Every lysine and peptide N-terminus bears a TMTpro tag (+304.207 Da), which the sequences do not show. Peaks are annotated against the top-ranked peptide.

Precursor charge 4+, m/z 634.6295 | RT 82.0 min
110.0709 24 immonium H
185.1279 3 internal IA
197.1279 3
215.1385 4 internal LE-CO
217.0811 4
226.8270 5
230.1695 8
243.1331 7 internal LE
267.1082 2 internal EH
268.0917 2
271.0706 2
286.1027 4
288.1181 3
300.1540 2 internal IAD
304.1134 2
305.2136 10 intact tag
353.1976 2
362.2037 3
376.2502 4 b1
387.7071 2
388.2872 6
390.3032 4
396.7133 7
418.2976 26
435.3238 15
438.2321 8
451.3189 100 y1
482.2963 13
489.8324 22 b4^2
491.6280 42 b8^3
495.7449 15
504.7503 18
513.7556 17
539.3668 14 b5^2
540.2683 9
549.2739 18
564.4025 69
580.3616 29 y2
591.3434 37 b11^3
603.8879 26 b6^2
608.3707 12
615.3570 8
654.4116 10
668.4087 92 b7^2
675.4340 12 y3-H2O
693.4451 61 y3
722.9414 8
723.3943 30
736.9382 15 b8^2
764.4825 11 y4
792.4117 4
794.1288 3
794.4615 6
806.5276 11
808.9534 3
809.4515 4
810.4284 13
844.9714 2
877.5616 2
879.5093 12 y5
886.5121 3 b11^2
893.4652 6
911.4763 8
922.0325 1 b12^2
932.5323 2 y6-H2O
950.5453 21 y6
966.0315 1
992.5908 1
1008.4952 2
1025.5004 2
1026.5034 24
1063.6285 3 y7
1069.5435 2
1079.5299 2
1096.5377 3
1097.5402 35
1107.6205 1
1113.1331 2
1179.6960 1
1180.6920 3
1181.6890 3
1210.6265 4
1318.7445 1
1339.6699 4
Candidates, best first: {"AVAKVEEHIADALEK": "very strong"}
Calculated mass: 2534.4890 Da
Intensity explained: 53%
Bond coverage: 12 of 14
Measured neutral mass: 2534.489 Da

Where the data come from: Digestion protease: trypsin. Spectrometer: Orbitrap Fusion Lumos.